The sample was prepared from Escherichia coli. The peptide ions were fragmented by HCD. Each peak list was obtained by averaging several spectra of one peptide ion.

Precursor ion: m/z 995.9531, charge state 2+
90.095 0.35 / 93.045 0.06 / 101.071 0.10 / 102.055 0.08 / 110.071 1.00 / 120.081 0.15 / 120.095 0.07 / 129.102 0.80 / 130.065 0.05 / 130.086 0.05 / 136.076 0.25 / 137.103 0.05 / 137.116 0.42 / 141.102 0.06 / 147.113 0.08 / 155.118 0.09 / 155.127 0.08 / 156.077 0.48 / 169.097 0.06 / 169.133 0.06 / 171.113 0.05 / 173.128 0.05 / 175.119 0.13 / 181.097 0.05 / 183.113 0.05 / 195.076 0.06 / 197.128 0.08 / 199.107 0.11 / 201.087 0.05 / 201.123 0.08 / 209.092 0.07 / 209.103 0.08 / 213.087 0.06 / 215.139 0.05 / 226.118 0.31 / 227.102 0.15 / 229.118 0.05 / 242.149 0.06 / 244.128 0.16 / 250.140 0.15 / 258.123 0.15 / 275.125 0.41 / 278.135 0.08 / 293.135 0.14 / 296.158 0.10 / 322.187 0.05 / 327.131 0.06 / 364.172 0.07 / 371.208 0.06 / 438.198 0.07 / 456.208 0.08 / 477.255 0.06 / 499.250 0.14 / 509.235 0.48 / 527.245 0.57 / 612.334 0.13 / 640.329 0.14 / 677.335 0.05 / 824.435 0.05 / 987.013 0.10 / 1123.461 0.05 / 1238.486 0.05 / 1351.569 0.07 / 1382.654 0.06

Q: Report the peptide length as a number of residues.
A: Number of residues: 18.

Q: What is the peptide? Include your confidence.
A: Q[Gln->pyro-Glu]TDKAILDSEDDAELAHH
How sure: very high, 99%

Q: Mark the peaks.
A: 102.055 imm. E, 110.071 imm. H, 156.077 y1, 195.076 b2-H2O, 213.087 b2, 275.125 y2-H2O, 293.135 y2, 322.187 int LAH, 364.172 y3, 438.198 b4-H2O, 456.208 b4, 477.255 y4, 499.250 a5, 509.235 b5-H2O, 527.245 b5, 612.334 a6, 640.329 b6, 677.335 y6, 1123.461 y10, 1238.486 y11, 1351.569 y12